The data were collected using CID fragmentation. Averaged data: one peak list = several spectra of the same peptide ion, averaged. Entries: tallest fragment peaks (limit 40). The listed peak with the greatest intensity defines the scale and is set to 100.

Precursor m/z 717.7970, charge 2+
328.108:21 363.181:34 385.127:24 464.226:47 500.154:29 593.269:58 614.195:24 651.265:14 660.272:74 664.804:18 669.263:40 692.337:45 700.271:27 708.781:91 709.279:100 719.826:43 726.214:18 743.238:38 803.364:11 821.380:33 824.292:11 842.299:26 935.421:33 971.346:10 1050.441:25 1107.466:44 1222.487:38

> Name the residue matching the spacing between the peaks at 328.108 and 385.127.
Peak-to-peak difference 57.019; matches glycine (G), residue mass 57.021.

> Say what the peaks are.
328.108,b3
363.181,y3
385.127,b4
464.226,y4
500.154,b5
593.269,y5
614.195,b6
651.265,y12-H2O++
660.272,y12++
692.337,y6
708.781,parent-H2O++
709.279,parent-NH3++
726.214,b7-NH3
743.238,b7
803.364,y7-H2O
821.380,y7
824.292,b8-H2O
842.299,b8
935.421,y8
971.346,b9
1050.441,y9
1107.466,y10
1222.487,y11

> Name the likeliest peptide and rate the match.
DPDGDNEVETSEK [firm, 99%]

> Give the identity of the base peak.
m/z 709.279: parent-NH3++, the whole peptide after loss of ammonia.